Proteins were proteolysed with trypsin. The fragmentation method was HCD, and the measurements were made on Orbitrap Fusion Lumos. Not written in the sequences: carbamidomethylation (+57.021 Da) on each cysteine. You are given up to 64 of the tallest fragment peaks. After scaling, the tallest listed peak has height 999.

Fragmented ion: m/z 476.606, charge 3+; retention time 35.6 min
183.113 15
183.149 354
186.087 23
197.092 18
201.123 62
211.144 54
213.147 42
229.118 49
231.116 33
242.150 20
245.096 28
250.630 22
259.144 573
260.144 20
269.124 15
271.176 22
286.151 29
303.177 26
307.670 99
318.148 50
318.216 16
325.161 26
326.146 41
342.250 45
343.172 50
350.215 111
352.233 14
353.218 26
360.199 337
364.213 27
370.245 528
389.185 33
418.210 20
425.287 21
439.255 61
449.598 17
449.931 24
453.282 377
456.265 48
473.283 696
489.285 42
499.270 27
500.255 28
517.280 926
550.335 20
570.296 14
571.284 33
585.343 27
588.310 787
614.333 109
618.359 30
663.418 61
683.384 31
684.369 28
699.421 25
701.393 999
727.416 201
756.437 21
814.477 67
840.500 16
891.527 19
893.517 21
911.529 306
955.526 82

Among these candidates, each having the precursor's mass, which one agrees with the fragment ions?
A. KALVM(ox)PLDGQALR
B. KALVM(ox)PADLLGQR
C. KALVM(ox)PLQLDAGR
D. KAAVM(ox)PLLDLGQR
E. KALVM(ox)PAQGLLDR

Select D (KAAVM(ox)PLLDLGQR). Matched b and y fragment ions: 0 for A, 7 for B, 2 for C, 18 for D and 3 for E.

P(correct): 99%
Labelled peaks: y(6)+ 701.393 | b(5)+ 517.280 | y(5)+ 588.310 | y(4)+ 473.283 | b(5)++ 259.144 | b(4)+ 370.245 | b(5)-CH4SO+ 453.282 | int. PL-CO 183.149 | y(3)+ 360.199 | y(8)+ 911.529 | b(7)+ 727.416 | b(6)+ 614.333 | b(6)++ 307.670 | b(9)+ 955.526 | y(7)+ 814.477 | int. LD-CO 201.123 | int. PLLD 439.255 | b(7)-CH4SO+ 663.418 | int. PL 211.144 | int. AVM(ox) 318.148 | y(3)-NH3+ 343.172 | int. LD 229.118 | y(8)++ 456.265 | a(4)+ 342.250 | a(5)+ 489.285 | int. AAVM(ox) 389.185 | y(5)-NH3+ 571.284 | y(6)-H2O+ 683.384 | y(2)-NH3+ 286.151 | int. M(ox)P 245.096 | y(6)-NH3+ 684.369 | b(5)-NH3+ 500.255 | b(7)++ 364.213 | b(5)-H2O+ 499.270 | b(4)-NH3+ 353.218 | y(2)+ 303.177 | a(7)+ 699.421 | int. GQ 186.087 | b(3)+ 271.176 | b(5)-NH3++ 250.630 | y(8)-H2O+ 893.517 | int. AAV 242.150 | b(6)-CH4SO+ 550.335 | b(9)-CH4SO+ 891.527 | b(8)+ 840.500 | b(2)-NH3+ 183.113 | y(5)-H2O+ 570.296 | b(4)-H2O+ 352.233